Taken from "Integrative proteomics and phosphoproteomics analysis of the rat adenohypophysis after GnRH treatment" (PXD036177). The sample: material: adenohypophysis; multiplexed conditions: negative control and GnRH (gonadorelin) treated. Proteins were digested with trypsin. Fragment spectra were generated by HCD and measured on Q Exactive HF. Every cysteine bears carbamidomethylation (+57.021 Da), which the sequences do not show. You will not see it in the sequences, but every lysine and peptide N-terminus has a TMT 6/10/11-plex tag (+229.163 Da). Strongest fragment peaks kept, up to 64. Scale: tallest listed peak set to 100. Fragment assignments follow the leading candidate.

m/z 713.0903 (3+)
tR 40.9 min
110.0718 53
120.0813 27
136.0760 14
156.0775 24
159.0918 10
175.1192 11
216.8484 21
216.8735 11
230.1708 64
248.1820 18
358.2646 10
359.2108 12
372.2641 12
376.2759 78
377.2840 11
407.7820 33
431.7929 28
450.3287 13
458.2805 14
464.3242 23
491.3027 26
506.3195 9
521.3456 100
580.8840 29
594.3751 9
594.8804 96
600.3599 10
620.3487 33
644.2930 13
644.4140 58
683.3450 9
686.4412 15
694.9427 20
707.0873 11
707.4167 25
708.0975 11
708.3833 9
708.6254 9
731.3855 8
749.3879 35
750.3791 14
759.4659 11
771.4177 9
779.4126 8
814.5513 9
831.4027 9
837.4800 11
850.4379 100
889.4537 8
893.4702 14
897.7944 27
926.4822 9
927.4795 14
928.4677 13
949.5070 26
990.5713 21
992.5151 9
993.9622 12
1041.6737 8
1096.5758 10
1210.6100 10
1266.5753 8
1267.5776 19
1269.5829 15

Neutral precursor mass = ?
A neutral mass of 2136.249 Da follows from (m/z − 1.00728) × 3.

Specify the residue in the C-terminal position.
Lysine (K).

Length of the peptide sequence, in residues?
13 residues in total.

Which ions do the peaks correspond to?
376.2759 y1 +K | 491.3027 y2 +D | 620.3487 y3 +E | 749.3879 y4 +E | 850.4379 y5 +T | 949.5070 y6 +V | 1096.5758 y7 +F | 1210.6100 y8 +N | 372.2641 b3++ +KGV | 814.5513 b4 +A | 407.7820 b4++ | 464.3242 b5++ +I | 1041.6737 b6 +N | 521.3456 b6++ | 594.8804 b7++ +F | 644.4140 b8++ +V | 694.9427 b9++ +T | 759.4659 b10++ +E | 358.2646 y1-H2O | 731.3855 y4-H2O | 707.0873 p-H2O+++ | 707.4167 p-NH3+++ | 120.0813 imm(F) | 230.1708 cleaved tag

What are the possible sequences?
KGVAINFVTEEDK
Probability correct: 99%
Other possibilities: -